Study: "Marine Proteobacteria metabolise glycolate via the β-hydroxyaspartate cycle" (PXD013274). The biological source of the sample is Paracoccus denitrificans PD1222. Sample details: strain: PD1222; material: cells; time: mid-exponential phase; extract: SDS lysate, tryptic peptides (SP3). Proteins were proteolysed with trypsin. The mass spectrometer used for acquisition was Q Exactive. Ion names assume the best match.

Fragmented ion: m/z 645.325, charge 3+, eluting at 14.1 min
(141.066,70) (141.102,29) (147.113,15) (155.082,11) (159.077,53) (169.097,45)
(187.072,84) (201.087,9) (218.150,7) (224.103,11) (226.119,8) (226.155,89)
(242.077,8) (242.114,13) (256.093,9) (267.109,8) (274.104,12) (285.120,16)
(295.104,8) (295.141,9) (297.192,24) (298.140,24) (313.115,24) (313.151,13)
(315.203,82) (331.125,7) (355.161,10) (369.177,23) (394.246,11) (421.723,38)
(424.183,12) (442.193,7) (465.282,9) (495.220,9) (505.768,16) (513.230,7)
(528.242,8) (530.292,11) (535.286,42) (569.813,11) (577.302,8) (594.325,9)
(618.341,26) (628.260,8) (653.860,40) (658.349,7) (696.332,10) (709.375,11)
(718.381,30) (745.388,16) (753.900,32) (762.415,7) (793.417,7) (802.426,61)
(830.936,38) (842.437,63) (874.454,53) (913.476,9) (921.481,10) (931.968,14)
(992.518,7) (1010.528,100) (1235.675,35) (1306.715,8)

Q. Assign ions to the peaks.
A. {"y1+": 147.113, "y2+": 218.150, "y3+": 315.203, "y5+": 530.292, "y6+": 658.349, "y7+": 745.388, "y8+": 842.437, "y8++": 421.723, "y9+": 913.476, "y10+": 1010.528, "y10++": 505.768, "y11++": 569.813, "y12+": 1235.675, "y12++": 618.341, "y13+": 1306.715, "y13++": 653.860, "y14++": 718.381, "y15++": 753.900, "y16++": 802.426, "y17++": 830.936, "y18++": 874.454, "y19++": 931.968, "b2+": 187.072, "b3+": 274.104, "b4+": 331.125, "b7+": 628.260, "y3-H2O+": 297.192, "y10-H2O+": 992.518, "y14-H2O++": 709.375, "y16-H2O++": 793.417, "b3-H2O+": 256.093, "b4-H2O+": 313.115, "a2+": 159.077, "internal PA-CO": 141.102, "internal GP": 155.082, "internal PA": 169.097, "internal AE": 201.087, "internal SGP-H2O": 224.103, "internal QP": 226.119, "internal PK": 226.155, "internal SGP": 242.114, "internal PSQ-H2O": 295.141, "internal PAE": 298.140, "internal PSQ": 313.151, "internal GPAE": 355.161, "internal PAEA": 369.177, "internal APKP": 394.246, "internal PSQSQ": 528.242, "internal PAEAPK": 594.325}

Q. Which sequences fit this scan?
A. ADSGPAEAPKPAPSQSQPAK
ID confidence: almost certain, 99%

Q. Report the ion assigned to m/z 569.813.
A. Peak at m/z 569.813, assigned y11++: the last 11 residues (KPAPSQSQPAK), charge 2+.

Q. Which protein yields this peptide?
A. Phage tail protein (Pden_1996, A1B3J4), residues 125 to 144.

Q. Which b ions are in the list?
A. b2, b3, b4 and b7.

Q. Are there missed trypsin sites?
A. None.